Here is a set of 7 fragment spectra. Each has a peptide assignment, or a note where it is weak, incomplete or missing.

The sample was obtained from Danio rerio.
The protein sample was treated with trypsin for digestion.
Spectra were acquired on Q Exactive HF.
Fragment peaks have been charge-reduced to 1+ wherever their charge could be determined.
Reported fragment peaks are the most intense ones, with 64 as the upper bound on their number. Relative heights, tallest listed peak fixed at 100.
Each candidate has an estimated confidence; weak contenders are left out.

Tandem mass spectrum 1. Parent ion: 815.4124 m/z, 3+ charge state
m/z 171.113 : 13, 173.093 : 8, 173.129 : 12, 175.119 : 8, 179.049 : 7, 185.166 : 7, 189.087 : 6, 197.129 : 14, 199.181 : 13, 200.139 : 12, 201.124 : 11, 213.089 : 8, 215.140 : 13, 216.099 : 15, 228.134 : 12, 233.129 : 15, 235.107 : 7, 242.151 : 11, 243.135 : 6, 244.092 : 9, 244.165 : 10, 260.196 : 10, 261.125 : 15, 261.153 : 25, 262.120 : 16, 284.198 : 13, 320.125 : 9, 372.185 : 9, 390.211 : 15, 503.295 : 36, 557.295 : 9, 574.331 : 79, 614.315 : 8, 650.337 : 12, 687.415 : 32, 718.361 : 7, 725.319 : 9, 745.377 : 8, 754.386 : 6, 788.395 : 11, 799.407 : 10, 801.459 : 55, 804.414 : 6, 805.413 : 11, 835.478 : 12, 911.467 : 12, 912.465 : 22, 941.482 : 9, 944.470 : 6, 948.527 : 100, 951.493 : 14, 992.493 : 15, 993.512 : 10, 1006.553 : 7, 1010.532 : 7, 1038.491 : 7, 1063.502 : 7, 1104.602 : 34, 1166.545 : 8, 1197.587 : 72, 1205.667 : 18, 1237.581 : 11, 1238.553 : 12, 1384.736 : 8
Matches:
1. GGNGGQDESHALLTGVFNIAIQSR at M+3	moderate
2. GGN(+0.98)GGQDESHALLTGVFNIAIQSR at M+2	very weak
Peak identities for the first candidate:
m/z 171.113 : 13 <unknown>, 173.093 : 8 <unknown>, 173.129 : 12 <unknown>, 175.119 : 8 <y1+>, 179.049 : 7 <unknown>, 185.166 : 7 <unknown>, 189.087 : 6 <unknown>, 197.129 : 14 <unknown>, 199.181 : 13 <unknown>, 200.139 : 12 <unknown>, 201.124 : 11 <unknown>, 213.089 : 8 <unknown>, 215.140 : 13 <unknown>, 216.099 : 15 <unknown>, 228.134 : 12 <unknown>, 233.129 : 15 <unknown>, 235.107 : 7 <unknown>, 242.151 : 11 <unknown>, 243.135 : 6 <unknown>, 244.092 : 9 <unknown>, 244.165 : 10 <unknown>, 260.196 : 10 <unknown>, 261.125 : 15 <unknown>, 261.153 : 25 <unknown>, 262.120 : 16 <unknown>, 284.198 : 13 <unknown>, 320.125 : 9 <unknown>, 372.185 : 9 <unknown>, 390.211 : 15 <y3+>, 503.295 : 36 <y4+>, 557.295 : 9 <unknown>, 574.331 : 79 <y5+>, 614.315 : 8 <unknown>, 650.337 : 12 <unknown>, 687.415 : 32 <y6+>, 718.361 : 7 <unknown>, 725.319 : 9 <unknown>, 745.377 : 8 <unknown>, 754.386 : 6 <unknown>, 788.395 : 11 <unknown>, 799.407 : 10 <unknown>, 801.459 : 55 <y7+>, 804.414 : 6 <unknown>, 805.413 : 11 <unknown>, 835.478 : 12 <unknown>, 911.467 : 12 <unknown>, 912.465 : 22 <unknown>, 941.482 : 9 <unknown>, 944.470 : 6 <unknown>, 948.527 : 100 <y8+>, 951.493 : 14 <unknown>, 992.493 : 15 <unknown>, 993.512 : 10 <unknown>, 1006.553 : 7 <unknown>, 1010.532 : 7 <unknown>, 1038.491 : 7 <unknown>, 1063.502 : 7 <unknown>, 1104.602 : 34 <unknown>, 1166.545 : 8 <unknown>, 1197.587 : 72 <unknown>, 1205.667 : 18 <y11+>, 1237.581 : 11 <unknown>, 1238.553 : 12 <unknown>, 1384.736 : 8 <unknown>

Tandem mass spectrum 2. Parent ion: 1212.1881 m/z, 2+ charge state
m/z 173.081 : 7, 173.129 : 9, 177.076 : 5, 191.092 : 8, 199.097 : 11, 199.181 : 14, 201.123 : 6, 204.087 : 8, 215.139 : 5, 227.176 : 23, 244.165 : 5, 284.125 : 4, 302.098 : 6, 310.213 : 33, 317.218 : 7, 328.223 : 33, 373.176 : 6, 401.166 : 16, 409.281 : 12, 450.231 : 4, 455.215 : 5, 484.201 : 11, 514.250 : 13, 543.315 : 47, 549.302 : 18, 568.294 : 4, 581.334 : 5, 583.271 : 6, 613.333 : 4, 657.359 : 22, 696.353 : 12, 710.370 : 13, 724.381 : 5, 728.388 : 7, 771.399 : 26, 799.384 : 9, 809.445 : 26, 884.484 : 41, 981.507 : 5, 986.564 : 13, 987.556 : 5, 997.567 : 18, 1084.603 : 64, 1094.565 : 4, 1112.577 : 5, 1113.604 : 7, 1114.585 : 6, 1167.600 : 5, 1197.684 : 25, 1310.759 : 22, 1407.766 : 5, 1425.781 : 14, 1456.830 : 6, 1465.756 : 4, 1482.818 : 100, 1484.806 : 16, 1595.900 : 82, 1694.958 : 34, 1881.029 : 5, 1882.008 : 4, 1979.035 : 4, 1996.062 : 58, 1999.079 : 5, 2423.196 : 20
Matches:
1. IITVN(+0.98)GEVLGDILSILNNPEGIK at M+1	strong
PTMs: deamidation on N5
Share of listed intensity explained: 77%
Peak identities:
m/z 173.081 : 7 <unknown>, 173.129 : 9 <int. TV-CO>, 177.076 : 5 <unknown>, 191.092 : 8 <unknown>, 199.097 : 11 <unknown>, 199.181 : 14 <a2+>, 201.123 : 6 <int. TV>, 204.087 : 8 <unknown>, 215.139 : 5 <int. IT>, 227.176 : 23 <b2+>, 244.165 : 5 <unknown>, 284.125 : 4 <int. PEG>, 302.098 : 6 <int. N(+0.98)GE>, 310.213 : 33 <b3-H2O+>, 317.218 : 7 <y3+>, 328.223 : 33 <b3+>, 373.176 : 6 <unknown>, 401.166 : 16 <int. VN(+0.98)GE>, 409.281 : 12 <b4-H2O+>, 450.231 : 4 <unknown>, 455.215 : 5 <unknown>, 484.201 : 11 <unknown>, 514.250 : 13 <unknown>, 543.315 : 47 <y5+>, 549.302 : 18 <unknown>, 568.294 : 4 <unknown>, 581.334 : 5 <b6-H2O+>, 583.271 : 6 <unknown>, 613.333 : 4 <unknown>, 657.359 : 22 <y6+>, 696.353 : 12 <unknown>, 710.370 : 13 <b7-H2O+>, 724.381 : 5 <unknown>, 728.388 : 7 <b7+>, 771.399 : 26 <y7+>, 799.384 : 9 <unknown>, 809.445 : 26 <b8-H2O+>, 884.484 : 41 <y8+>, 981.507 : 5 <unknown>, 986.564 : 13 <unknown>, 987.556 : 5 <unknown>, 997.567 : 18 <b10+>, 1084.603 : 64 <y10+>, 1094.565 : 4 <b11-H2O+>, 1112.577 : 5 <b11+>, 1113.604 : 7 <unknown>, 1114.585 : 6 <unknown>, 1167.600 : 5 <unknown>, 1197.684 : 25 <y11+>, 1310.759 : 22 <y12+>, 1407.766 : 5 <b14-H2O+>, 1425.781 : 14 <b14+>, 1456.830 : 6 <unknown>, 1465.756 : 4 <unknown>, 1482.818 : 100 <y14+>, 1484.806 : 16 <unknown>, 1595.900 : 82 <y15+>, 1694.958 : 34 <y16+>, 1881.029 : 5 <y18+>, 1882.008 : 4 <unknown>, 1979.035 : 4 <y19-NH3+>, 1996.062 : 58 <y19+>, 1999.079 : 5 <unknown>, 2423.196 : 20 <unknown>

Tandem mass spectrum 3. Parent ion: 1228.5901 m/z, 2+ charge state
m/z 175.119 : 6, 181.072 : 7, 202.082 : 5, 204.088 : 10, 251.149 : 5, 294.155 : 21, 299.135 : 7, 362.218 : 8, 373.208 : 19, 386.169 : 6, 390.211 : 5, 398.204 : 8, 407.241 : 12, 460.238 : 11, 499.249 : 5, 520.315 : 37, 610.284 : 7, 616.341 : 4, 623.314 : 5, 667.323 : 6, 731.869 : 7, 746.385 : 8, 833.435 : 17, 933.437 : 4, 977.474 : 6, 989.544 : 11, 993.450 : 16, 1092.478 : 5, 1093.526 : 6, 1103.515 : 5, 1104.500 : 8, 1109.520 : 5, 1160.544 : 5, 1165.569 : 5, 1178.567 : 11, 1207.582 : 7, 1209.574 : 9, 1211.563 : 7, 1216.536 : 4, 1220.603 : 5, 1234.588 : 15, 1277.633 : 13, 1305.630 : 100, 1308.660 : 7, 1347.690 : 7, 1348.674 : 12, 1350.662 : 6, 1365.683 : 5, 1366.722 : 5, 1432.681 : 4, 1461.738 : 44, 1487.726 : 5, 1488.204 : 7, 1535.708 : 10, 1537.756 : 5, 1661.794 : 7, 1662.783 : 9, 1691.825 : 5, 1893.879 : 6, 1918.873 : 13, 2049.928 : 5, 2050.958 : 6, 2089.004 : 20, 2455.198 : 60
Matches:
1. (+43.01)-HIIMEQGQEILQGDEGDPYLK	strong
PTMs: carbamylation on the N-terminus
Precursor error: -1.3 ppm
Share of listed intensity explained: 23%
Peak identities:
m/z 175.119 : 6 <unknown>, 181.072 : 7 <b1+>, 202.082 : 5 <unknown>, 204.088 : 10 <unknown>, 251.149 : 5 <unknown>, 294.155 : 21 <b2+>, 299.135 : 7 <unknown>, 362.218 : 8 <unknown>, 373.208 : 19 <unknown>, 386.169 : 6 <unknown>, 390.211 : 5 <unknown>, 398.204 : 8 <unknown>, 407.241 : 12 <b3+>, 460.238 : 11 <unknown>, 499.249 : 5 <unknown>, 520.315 : 37 <y4+>, 610.284 : 7 <unknown>, 616.341 : 4 <unknown>, 623.314 : 5 <unknown>, 667.323 : 6 <b5+>, 731.869 : 7 <unknown>, 746.385 : 8 <unknown>, 833.435 : 17 <unknown>, 933.437 : 4 <unknown>, 977.474 : 6 <unknown>, 989.544 : 11 <unknown>, 993.450 : 16 <y9+>, 1092.478 : 5 <b9-NH3+>, 1093.526 : 6 <unknown>, 1103.515 : 5 <y10-H2O+>, 1104.500 : 8 <y10-NH3+>, 1109.520 : 5 <b9+>, 1160.544 : 5 <unknown>, 1165.569 : 5 <unknown>, 1178.567 : 11 <unknown>, 1207.582 : 7 <unknown>, 1209.574 : 9 <unknown>, 1211.563 : 7 <unknown>, 1216.536 : 4 <unknown>, 1220.603 : 5 <unknown>, 1234.588 : 15 <y11+>, 1277.633 : 13 <unknown>, 1305.630 : 100 <unknown>, 1308.660 : 7 <unknown>, 1347.690 : 7 <y12+>, 1348.674 : 12 <unknown>, 1350.662 : 6 <unknown>, 1365.683 : 5 <unknown>, 1366.722 : 5 <unknown>, 1432.681 : 4 <unknown>, 1461.738 : 44 <unknown>, 1487.726 : 5 <unknown>, 1488.204 : 7 <unknown>, 1535.708 : 10 <unknown>, 1537.756 : 5 <unknown>, 1661.794 : 7 <y15+>, 1662.783 : 9 <unknown>, 1691.825 : 5 <unknown>, 1893.879 : 6 <unknown>, 1918.873 : 13 <y17+>, 2049.928 : 5 <y18+>, 2050.958 : 6 <unknown>, 2089.004 : 20 <unknown>, 2455.198 : 60 <unknown>

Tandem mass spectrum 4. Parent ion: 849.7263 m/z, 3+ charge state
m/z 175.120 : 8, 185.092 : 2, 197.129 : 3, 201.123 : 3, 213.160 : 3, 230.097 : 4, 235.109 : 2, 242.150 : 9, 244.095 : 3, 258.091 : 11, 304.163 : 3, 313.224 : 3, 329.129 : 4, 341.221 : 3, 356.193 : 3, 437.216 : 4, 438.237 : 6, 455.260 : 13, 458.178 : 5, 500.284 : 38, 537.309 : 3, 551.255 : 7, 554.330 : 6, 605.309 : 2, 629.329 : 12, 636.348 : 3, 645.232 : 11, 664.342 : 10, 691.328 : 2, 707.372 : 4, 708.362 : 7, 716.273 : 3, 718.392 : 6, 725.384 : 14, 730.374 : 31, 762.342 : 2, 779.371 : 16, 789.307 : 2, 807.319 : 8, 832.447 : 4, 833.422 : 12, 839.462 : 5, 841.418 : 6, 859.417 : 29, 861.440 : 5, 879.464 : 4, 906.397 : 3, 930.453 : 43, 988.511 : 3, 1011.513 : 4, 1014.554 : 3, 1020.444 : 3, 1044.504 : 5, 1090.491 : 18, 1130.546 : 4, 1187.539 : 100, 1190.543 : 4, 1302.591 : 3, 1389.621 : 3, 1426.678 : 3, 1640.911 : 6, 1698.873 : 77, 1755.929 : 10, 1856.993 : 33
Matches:
1. VAAVNVN(+0.98)GIGDFSDPC(+57.02)AETEPVER	moderate
Peak identities:
m/z 175.120 : 8 <y1+>, 185.092 : 2 <unknown>, 197.129 : 3 <int. PV>, 201.123 : 3 <unknown>, 213.160 : 3 <unknown>, 230.097 : 4 <int. PC(+57.02)-CO>, 235.109 : 2 <int. FS>, 242.150 : 9 <b3+>, 244.095 : 3 <unknown>, 258.091 : 11 <int. PC(+57.02)>, 304.163 : 3 <y2+>, 313.224 : 3 <a4+>, 329.129 : 4 <int. PC(+57.02)A>, 341.221 : 3 <b4+>, 356.193 : 3 <int. AAVN>, 437.216 : 4 <unknown>, 438.237 : 6 <b5-NH3+>, 455.260 : 13 <b5+>, 458.178 : 5 <unknown>, 500.284 : 38 <y4+>, 537.309 : 3 <b6-NH3+>, 551.255 : 7 <unknown>, 554.330 : 6 <b6+>, 605.309 : 2 <unknown>, 629.329 : 12 <y5+>, 636.348 : 3 <unknown>, 645.232 : 11 <unknown>, 664.342 : 10 <unknown>, 691.328 : 2 <unknown>, 707.372 : 4 <unknown>, 708.362 : 7 <b8-H2O+>, 716.273 : 3 <unknown>, 718.392 : 6 <unknown>, 725.384 : 14 <unknown>, 730.374 : 31 <y6+>, 762.342 : 2 <unknown>, 779.371 : 16 <unknown>, 789.307 : 2 <unknown>, 807.319 : 8 <unknown>, 832.447 : 4 <unknown>, 833.422 : 12 <unknown>, 839.462 : 5 <b9+>, 841.418 : 6 <y7-H2O+>, 859.417 : 29 <y7+>, 861.440 : 5 <unknown>, 879.464 : 4 <b10-NH3+>, 906.397 : 3 <unknown>, 930.453 : 43 <y8+>, 988.511 : 3 <unknown>, 1011.513 : 4 <b11+>, 1014.554 : 3 <unknown>, 1020.444 : 3 <unknown>, 1044.504 : 5 <unknown>, 1090.491 : 18 <y9+>, 1130.546 : 4 <unknown>, 1187.539 : 100 <y10+>, 1190.543 : 4 <unknown>, 1302.591 : 3 <unknown>, 1389.621 : 3 <unknown>, 1426.678 : 3 <unknown>, 1640.911 : 6 <unknown>, 1698.873 : 77 <unknown>, 1755.929 : 10 <unknown>, 1856.993 : 33 <unknown>

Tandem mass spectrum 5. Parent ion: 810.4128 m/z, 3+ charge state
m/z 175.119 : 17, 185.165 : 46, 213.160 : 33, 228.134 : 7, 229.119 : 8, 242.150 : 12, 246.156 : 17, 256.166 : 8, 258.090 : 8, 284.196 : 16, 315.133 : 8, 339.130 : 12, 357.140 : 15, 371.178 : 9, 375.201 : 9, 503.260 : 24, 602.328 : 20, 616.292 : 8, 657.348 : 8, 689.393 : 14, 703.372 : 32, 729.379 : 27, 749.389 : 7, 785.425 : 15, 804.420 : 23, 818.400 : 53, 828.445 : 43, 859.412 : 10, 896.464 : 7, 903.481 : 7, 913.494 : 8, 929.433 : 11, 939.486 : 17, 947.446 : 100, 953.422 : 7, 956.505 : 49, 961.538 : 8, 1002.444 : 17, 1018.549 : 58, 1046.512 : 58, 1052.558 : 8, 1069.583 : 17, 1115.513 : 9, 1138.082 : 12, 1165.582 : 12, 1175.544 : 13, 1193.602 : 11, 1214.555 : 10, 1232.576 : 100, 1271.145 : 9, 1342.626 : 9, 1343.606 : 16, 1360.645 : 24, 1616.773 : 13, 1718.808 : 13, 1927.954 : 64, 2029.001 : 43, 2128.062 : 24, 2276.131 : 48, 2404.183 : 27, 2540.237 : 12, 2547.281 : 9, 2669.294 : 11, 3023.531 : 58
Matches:
1. (+43.01)-KLESDLVQIQGEVEDTVQEAR	moderate
Peak identities:
m/z 175.119 : 17 <y1+>, 185.165 : 46 <int. LV-CO>, 213.160 : 33 <int. LV>, 228.134 : 7 <int. VQ>, 229.119 : 8 <int. DL>, 242.150 : 12 <int. QI>, 246.156 : 17 <y2+>, 256.166 : 8 <unknown>, 258.090 : 8 <unknown>, 284.196 : 16 <unknown>, 315.133 : 8 <unknown>, 339.130 : 12 <unknown>, 357.140 : 15 <unknown>, 371.178 : 9 <unknown>, 375.201 : 9 <y3+>, 503.260 : 24 <y4+>, 602.328 : 20 <y5+>, 616.292 : 8 <b5+>, 657.348 : 8 <unknown>, 689.393 : 14 <unknown>, 703.372 : 32 <y6+>, 729.379 : 27 <b6+>, 749.389 : 7 <unknown>, 785.425 : 15 <unknown>, 804.420 : 23 <p-H2O+++>, 818.400 : 53 <y7+>, 828.445 : 43 <b7+>, 859.412 : 10 <unknown>, 896.464 : 7 <unknown>, 903.481 : 7 <unknown>, 913.494 : 8 <unknown>, 929.433 : 11 <y8-H2O+>, 939.486 : 17 <b8-NH3+>, 947.446 : 100 <y8+>, 953.422 : 7 <unknown>, 956.505 : 49 <b8+>, 961.538 : 8 <unknown>, 1002.444 : 17 <unknown>, 1018.549 : 58 <unknown>, 1046.512 : 58 <y9+>, 1052.558 : 8 <b9-NH3+>, 1069.583 : 17 <b9+>, 1115.513 : 9 <unknown>, 1138.082 : 12 <unknown>, 1165.582 : 12 <unknown>, 1175.544 : 13 <y10+>, 1193.602 : 11 <unknown>, 1214.555 : 10 <y11-H2O+>, 1232.576 : 100 <y11+>, 1271.145 : 9 <unknown>, 1342.626 : 9 <y12-H2O+>, 1343.606 : 16 <y12-NH3+>, 1360.645 : 24 <y12+>, 1616.773 : 13 <unknown>, 1718.808 : 13 <unknown>, 1927.954 : 64 <unknown>, 2029.001 : 43 <unknown>, 2128.062 : 24 <unknown>, 2276.131 : 48 <unknown>, 2404.183 : 27 <unknown>, 2540.237 : 12 <unknown>, 2547.281 : 9 <unknown>, 2669.294 : 11 <unknown>, 3023.531 : 58 <unknown>

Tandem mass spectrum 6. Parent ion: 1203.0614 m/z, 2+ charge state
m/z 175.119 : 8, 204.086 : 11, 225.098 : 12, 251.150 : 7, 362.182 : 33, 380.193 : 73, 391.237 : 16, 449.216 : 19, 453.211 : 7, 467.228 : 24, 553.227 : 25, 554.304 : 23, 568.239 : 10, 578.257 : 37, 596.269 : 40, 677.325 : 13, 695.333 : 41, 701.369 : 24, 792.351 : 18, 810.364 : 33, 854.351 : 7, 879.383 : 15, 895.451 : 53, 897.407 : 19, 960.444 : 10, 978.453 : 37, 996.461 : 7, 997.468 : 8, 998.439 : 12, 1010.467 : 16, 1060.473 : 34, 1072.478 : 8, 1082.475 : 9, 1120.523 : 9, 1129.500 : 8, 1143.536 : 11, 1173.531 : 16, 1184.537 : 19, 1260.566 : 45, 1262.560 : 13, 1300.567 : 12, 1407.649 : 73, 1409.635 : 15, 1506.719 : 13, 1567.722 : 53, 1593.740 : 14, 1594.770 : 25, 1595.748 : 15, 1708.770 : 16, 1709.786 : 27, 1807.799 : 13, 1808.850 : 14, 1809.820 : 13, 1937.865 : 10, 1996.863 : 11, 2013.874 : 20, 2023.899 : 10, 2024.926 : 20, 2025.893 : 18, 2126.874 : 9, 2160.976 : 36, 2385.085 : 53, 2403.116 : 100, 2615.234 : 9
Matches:
1. ELHSEVDSVFSYDGHFYMIK at M+2	very strong
PTMs: none
Share of listed intensity explained: 60%
Peak identities:
m/z 175.119 : 8 <unknown>, 204.086 : 11 <unknown>, 225.098 : 12 <int. HS>, 251.150 : 7 <int. LH>, 362.182 : 33 <b3-H2O+>, 380.193 : 73 <b3+>, 391.237 : 16 <y3+>, 449.216 : 19 <b4-H2O+>, 453.211 : 7 <int. HSEV>, 467.228 : 24 <b4+>, 553.227 : 25 <unknown>, 554.304 : 23 <y4+>, 568.239 : 10 <unknown>, 578.257 : 37 <b5-H2O+>, 596.269 : 40 <b5+>, 677.325 : 13 <b6-H2O+>, 695.333 : 41 <b6+>, 701.369 : 24 <y5+>, 792.351 : 18 <b7-H2O+>, 810.364 : 33 <b7+>, 854.351 : 7 <unknown>, 879.383 : 15 <b8-H2O+>, 895.451 : 53 <y7+>, 897.407 : 19 <b8+>, 960.444 : 10 <y16-NH3++>, 978.453 : 37 <b9-H2O+>, 996.461 : 7 <b9+>, 997.468 : 8 <b9+ iso1>, 998.439 : 12 <unknown>, 1010.467 : 16 <y8+>, 1060.473 : 34 <unknown>, 1072.478 : 8 <b18++>, 1082.475 : 9 <unknown>, 1120.523 : 9 <unknown>, 1129.500 : 8 <unknown>, 1143.536 : 11 <b10+>, 1173.531 : 16 <y9+>, 1184.537 : 19 <unknown>, 1260.566 : 45 <y10+>, 1262.560 : 13 <unknown>, 1300.567 : 12 <unknown>, 1407.649 : 73 <y11+>, 1409.635 : 15 <unknown>, 1506.719 : 13 <y12+>, 1567.722 : 53 <unknown>, 1593.740 : 14 <y13+>, 1594.770 : 25 <unknown>, 1595.748 : 15 <unknown>, 1708.770 : 16 <y14+>, 1709.786 : 27 <y14+ iso1>, 1807.799 : 13 <unknown>, 1808.850 : 14 <unknown>, 1809.820 : 13 <unknown>, 1937.865 : 10 <unknown>, 1996.863 : 11 <unknown>, 2013.874 : 20 <unknown>, 2023.899 : 10 <y17+>, 2024.926 : 20 <unknown>, 2025.893 : 18 <unknown>, 2126.874 : 9 <unknown>, 2160.976 : 36 <y18+>, 2385.085 : 53 <unknown>, 2403.116 : 100 <unknown>, 2615.234 : 9 <unknown>

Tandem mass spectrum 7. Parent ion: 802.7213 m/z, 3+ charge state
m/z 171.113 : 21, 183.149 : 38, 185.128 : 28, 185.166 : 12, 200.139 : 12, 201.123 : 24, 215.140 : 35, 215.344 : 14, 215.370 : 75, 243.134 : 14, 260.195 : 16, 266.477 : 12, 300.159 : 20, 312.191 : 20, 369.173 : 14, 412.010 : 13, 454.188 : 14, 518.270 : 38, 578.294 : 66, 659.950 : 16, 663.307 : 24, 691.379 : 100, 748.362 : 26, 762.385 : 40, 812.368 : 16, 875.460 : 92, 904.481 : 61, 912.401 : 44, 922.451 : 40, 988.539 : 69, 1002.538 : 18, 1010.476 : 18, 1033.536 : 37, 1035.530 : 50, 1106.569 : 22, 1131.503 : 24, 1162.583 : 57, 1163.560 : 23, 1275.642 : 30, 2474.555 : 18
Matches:
1. VFAM(+15.99)ANDFFAIEENVIC(+57.02)SALK at M+1	strong
PTMs: oxidation on M4 and carbamidomethylation on C17
Share of listed intensity explained: 33%
Peak identities:
m/z 171.113 : 21 <unknown>, 183.149 : 38 <unknown>, 185.128 : 28 <unknown>, 185.166 : 12 <unknown>, 200.139 : 12 <unknown>, 201.123 : 24 <y4-NH3++>, 215.140 : 35 <unknown>, 215.344 : 14 <unknown>, 215.370 : 75 <unknown>, 243.134 : 14 <unknown>, 260.195 : 16 <y2+>, 266.477 : 12 <unknown>, 300.159 : 20 <unknown>, 312.191 : 20 <unknown>, 369.173 : 14 <unknown>, 412.010 : 13 <unknown>, 454.188 : 14 <unknown>, 518.270 : 38 <unknown>, 578.294 : 66 <y5+>, 659.950 : 16 <unknown>, 663.307 : 24 <unknown>, 691.379 : 100 <y6+>, 748.362 : 26 <unknown>, 762.385 : 40 <unknown>, 812.368 : 16 <unknown>, 875.460 : 92 <unknown>, 904.481 : 61 <y8+>, 912.401 : 44 <b8+>, 922.451 : 40 <unknown>, 988.539 : 69 <unknown>, 1002.538 : 18 <unknown>, 1010.476 : 18 <unknown>, 1033.536 : 37 <y9+>, 1035.530 : 50 <unknown>, 1106.569 : 22 <unknown>, 1131.503 : 24 <unknown>, 1162.583 : 57 <y10+>, 1163.560 : 23 <unknown>, 1275.642 : 30 <y11+>, 2474.555 : 18 <unknown>